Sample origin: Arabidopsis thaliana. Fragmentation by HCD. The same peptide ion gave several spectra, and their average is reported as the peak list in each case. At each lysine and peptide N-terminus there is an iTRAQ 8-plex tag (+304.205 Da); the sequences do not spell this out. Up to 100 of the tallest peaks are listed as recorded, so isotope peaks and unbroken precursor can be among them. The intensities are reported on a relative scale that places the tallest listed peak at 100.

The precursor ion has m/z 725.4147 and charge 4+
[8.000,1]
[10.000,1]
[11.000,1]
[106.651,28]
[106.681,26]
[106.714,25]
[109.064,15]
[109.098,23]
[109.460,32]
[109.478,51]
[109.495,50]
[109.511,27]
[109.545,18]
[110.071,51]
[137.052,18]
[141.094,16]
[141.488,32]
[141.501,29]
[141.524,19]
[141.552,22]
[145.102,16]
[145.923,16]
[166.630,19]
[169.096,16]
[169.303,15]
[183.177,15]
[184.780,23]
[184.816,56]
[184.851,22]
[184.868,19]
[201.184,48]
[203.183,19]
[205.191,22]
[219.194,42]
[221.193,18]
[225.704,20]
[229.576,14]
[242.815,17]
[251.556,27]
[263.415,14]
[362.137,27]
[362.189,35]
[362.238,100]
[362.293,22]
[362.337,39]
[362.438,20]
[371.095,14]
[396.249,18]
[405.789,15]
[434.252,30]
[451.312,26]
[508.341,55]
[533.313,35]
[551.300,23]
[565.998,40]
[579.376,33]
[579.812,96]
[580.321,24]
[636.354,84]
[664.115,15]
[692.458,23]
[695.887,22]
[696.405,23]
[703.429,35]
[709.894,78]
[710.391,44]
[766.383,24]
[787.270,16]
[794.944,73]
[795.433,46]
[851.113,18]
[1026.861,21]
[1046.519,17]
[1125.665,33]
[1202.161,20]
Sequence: FQGVVEHGLFLGM(+15.99)ATSVIIAGK (prob. 90%)
Mods: oxidation on M13; Calculated mass: 2897.6298 Da; Share of listed intensity explained: 30%; Backbone bonds with an ion: 9 of 21; Protein match: Probable ribose-5-phosphate isomerase 3, chloroplastic (RPI3, Q9S726); Order taken from the database: F1-H7, L11-G12, M13-I18
Interpreted peaks: {"110.071": "imm. H", "451.312": "y1", "508.341": "y2", "551.300": "b7^2+", "579.376": "y3", "579.812": "b8^2+", "580.321": "b8^2+ 13C", "636.354": "b9^2+", "692.458": "y4", "709.894": "b10^2+", "710.391": "b10^2+ 13C", "794.944": "b12^2+", "795.433": "b12^2+ 13C"}